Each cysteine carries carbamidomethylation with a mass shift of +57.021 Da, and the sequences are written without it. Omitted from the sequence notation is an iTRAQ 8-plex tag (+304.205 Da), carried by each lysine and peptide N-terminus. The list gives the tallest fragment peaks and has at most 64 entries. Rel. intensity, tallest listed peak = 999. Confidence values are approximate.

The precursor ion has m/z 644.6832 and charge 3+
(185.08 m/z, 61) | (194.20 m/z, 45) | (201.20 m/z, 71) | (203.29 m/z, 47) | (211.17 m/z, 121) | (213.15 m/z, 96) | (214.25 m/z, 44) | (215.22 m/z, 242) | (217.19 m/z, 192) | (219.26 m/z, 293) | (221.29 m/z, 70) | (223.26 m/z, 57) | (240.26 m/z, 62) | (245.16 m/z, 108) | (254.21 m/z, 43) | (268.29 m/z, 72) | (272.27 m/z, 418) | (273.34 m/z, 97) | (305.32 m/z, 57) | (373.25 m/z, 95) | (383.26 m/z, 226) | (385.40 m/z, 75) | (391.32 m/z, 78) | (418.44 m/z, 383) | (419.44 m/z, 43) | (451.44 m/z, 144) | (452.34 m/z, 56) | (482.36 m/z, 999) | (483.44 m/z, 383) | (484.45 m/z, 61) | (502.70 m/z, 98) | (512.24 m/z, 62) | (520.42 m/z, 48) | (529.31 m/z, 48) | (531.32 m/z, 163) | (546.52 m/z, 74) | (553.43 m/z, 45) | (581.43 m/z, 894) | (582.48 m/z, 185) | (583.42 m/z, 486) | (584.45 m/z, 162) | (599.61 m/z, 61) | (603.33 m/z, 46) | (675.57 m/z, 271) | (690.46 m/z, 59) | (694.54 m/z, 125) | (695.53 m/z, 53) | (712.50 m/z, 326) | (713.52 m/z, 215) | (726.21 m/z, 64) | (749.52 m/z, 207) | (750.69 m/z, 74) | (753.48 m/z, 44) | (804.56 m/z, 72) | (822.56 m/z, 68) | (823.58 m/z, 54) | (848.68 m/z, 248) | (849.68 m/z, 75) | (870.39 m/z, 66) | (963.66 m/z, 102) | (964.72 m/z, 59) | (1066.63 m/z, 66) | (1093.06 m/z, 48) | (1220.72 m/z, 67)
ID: LYPAVDEQETPLPR, probability 0.99
Mods: only the fixed ones; Elemental formula: C80[13C]7H138N21[15N]O27; Monoisotopic mass: 1931.0307 Da; Error: -1.5 ppm; Explained intensity: 61%; Bond coverage: 10 of 13; Protein: RAN binding protein 9 (Ranbp9, A0A8I5Y176); Precursor neutral mass: 1931.028 Da; Residues whose order the peaks leave open: P3-A4, E7-Q8, P13-R14
Labelled peaks: 254.21 -> y(2)-H2O, 272.27 -> y(2), 385.40 -> y(3), 418.44 -> b(1), 419.44 -> b(1) 13C, 482.36 -> y(4), 483.44 -> y(4) 13C, 553.43 -> a(2), 581.43 -> b(2), 582.48 -> b(2) 13C, 583.42 -> y(5), 584.45 -> y(5) 13C, 675.57 -> b(9)^2, 694.54 -> y(6)-H2O, 712.50 -> y(6), 726.21 -> b(10)^2, 749.52 -> b(4), 750.69 -> b(4) 13C, 848.68 -> b(5), 849.68 -> b(5) 13C, 963.66 -> b(6), 964.72 -> b(6) 13C, 1066.63 -> y(9)-H2O, 1220.72 -> b(8)

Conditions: The sample derives from Rattus rattus. Recorded for this sample: material: INS-1E insulinoma cells; strain: INS-1E. Digestion of the proteins employed trypsin. Recorded with CID fragmentation (instrument: LTQ Orbitrap Velos). The fragment scans are low resolution (about ±0.5 m/z).